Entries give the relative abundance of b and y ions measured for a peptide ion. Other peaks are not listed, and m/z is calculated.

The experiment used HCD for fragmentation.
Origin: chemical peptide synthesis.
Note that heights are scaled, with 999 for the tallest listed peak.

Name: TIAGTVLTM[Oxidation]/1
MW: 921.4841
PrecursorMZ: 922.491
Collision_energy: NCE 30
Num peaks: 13
166.053 404 y1
215.139 309 b2
267.101 999 y2
286.176 71 b3
343.198 155 b4
380.185 583 y3
444.245 202 b5
479.253 143 y4
543.314 392 b6
637.323 59 y6
656.398 83 b7
708.360 95 y7
757.445 36 b8

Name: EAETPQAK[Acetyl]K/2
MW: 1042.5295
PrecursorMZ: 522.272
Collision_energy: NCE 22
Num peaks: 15
147.113 100 y1
201.087 70 b2
307.187 150 y5 2+
317.218 50 y2
330.130 70 b3
357.711 100 y6 2+
388.255 70 y3
422.232 50 y7 2+
431.177 90 b4
457.751 20 y8 2+
516.314 30 y4
613.367 999 y5
714.414 190 y6
843.457 110 y7
897.431 30 b8

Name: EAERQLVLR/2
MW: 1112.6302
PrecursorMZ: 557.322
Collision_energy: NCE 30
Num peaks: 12
175.119 999 y1
288.203 270 y2
364.190 40 b6 2+
387.271 220 y3
392.761 619 y6 2+
486.231 60 b4
492.801 969 y8 2+
500.355 210 y4
628.414 310 y5
727.373 70 b6
826.442 490 b7
939.526 599 b8

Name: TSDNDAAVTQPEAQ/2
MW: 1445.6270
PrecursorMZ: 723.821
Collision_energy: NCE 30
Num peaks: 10
147.076 320 y1
218.114 320 y2
444.209 999 y4
533.184 60 b5
572.267 60 y5
604.221 30 b6
673.315 70 y6
675.258 70 b7
774.326 80 b8
1003.433 40 b10